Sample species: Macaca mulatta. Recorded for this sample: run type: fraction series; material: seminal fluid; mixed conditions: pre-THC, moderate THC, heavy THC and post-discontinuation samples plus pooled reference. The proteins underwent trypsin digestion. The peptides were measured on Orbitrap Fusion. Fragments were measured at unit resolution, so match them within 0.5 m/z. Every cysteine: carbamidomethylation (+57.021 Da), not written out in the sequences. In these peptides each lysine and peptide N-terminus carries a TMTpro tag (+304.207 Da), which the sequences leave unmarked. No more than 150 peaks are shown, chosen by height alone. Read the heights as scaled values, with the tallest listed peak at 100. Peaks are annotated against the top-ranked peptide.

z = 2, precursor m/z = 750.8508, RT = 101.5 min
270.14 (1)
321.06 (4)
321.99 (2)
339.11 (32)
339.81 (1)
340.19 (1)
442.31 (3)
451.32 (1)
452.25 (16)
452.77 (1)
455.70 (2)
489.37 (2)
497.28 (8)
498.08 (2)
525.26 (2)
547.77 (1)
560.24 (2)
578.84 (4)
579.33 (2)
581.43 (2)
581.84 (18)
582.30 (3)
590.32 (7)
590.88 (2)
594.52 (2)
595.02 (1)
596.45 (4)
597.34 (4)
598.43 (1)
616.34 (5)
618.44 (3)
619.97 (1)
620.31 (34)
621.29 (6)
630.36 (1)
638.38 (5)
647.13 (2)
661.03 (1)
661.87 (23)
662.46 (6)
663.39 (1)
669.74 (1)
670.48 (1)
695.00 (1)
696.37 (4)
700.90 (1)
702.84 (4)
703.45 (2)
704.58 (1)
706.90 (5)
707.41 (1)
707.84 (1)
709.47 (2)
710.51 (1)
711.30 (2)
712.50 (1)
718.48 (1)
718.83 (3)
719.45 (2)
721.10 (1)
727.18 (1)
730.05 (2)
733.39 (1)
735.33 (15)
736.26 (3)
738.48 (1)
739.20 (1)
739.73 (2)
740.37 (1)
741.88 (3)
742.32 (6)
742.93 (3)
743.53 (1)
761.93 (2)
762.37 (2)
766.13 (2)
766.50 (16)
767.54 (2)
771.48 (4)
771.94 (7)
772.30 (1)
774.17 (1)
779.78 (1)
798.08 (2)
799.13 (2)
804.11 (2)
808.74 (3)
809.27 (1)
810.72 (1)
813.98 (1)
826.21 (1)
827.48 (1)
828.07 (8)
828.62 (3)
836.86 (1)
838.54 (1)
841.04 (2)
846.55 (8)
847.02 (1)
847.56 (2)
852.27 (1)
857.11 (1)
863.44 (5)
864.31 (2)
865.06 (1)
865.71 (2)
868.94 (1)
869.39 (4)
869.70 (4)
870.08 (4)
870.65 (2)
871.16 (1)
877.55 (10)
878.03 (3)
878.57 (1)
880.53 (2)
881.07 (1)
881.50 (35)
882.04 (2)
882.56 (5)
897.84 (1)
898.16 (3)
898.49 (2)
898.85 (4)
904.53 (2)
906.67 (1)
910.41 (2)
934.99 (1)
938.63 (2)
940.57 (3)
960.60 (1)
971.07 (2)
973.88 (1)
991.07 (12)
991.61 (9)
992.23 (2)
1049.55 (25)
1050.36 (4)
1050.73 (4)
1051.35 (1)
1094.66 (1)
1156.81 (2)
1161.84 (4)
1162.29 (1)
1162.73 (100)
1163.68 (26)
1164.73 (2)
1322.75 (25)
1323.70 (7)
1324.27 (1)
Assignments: y2 339.11, y3 or b1 452.25, y5 620.31, y5+i 621.29, b2 638.38, y6 735.33, y6+i 736.26, b3 766.50, b3+i 767.54, b4 881.50, b6 or y8 1049.55, b7 1162.73, b7+i 1163.68, b8 1322.75, b8+i 1323.70
Leading candidate: FWQDPALCC
Probability: 0.99
Alternatives: -
Formula: C61[13C]7H98N14[15N]2O18S2
Matched intensity: 48%
Source protein: Extracellular matrix protein 1 (ECM1, A0A5K1UPK1)
Residues: 506-514
Order taken from the database: F1-W2, P5-L7